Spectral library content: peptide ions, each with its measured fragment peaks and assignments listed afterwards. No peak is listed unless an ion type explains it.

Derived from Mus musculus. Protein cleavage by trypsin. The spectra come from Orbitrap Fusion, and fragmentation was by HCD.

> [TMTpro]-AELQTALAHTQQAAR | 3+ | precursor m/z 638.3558
- 101.071/17 imm(Q)
- 110.071/66 imm(H)
- 175.119/22 y1
- 209.104/15 internal AH
- 376.253/14 b1
- 397.207/19 y7-H2O^2+
- 406.214/27 y7^2+
- 432.727/20 y8-H2O^2+
- 505.297/99 b2
- 573.310/28 y5
- 618.380/64 b3
- 632.354/16 p-H2O^3+
- 657.329/15 y6-NH3
- 674.359/86 y6
- 746.442/42 b4
- 811.419/100 y7
- 829.472/19 b5-H2O
- 882.454/84 y8
- 918.524/43 b6
- 977.522/14 y9-H2O
- 995.540/85 y9
- 1031.610/14 b7
- 1066.572/36 y10
- 1167.635/30 y11
Estimated confidence: high

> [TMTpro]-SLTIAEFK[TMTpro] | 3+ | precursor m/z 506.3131
- 102.055/7 imm(E)
- 120.081/44 imm(F)
- 157.133/2 internal IA-CO
- 173.092/10 internal AE-CO
- 185.129/2 internal IA
- 201.087/13 internal AE
- 226.165/2 y1^2+
- 299.699/7 y2^2+
- 305.215/10 intact tag
- 392.248/21 b1
- 451.322/77 y1
- 477.337/5 a2
- 487.321/3 b2-H2O
- 578.385/7 a3
- 588.370/56 b3-H2O
- 598.391/48 y2
- 606.380/100 b3
- 691.469/6 a4
- 701.453/11 b4-H2O
- 709.422/8 y3-H2O
- 719.465/34 b4
- 727.433/14 y3
- 780.457/2 y4-H2O
- 790.502/19 b5
- 798.472/11 y4
- 919.544/10 b6
Estimated confidence: high

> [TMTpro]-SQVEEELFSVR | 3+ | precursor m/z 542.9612
- 101.071/7 imm(Q)
- 102.055/35 imm(E)
- 120.081/38 imm(F)
- 158.093/6 y1-NH3
- 175.119/28 y1
- 207.113/4 internal FS-CO
- 229.118/6 internal VE
- 231.098/5 internal EE-CO
- 235.108/4 internal FS
- 241.082/17 internal EE-H2O
- 257.162/6 y2-NH3
- 259.093/20 internal EE
- 274.188/9 y2
- 305.216/7 intact tag
- 344.193/7 y3-NH3
- 361.220/28 y3
- 392.248/35 b1
- 492.313/13 a2
- 502.297/14 b2-H2O
- 508.289/70 y4
- 520.307/100 b2
- 591.381/14 a3
- 602.347/4 b3-NH3
- 619.376/57 b3
- 621.373/52 y5
- 732.407/6 y6-H2O
- 748.418/28 b4
- 750.416/38 y6
- 861.445/7 y7-H2O
- 877.461/14 b5
- 879.458/52 y7
- 990.492/15 y8-H2O
- 1006.503/22 b6
- 1008.501/26 y8
Estimated confidence: high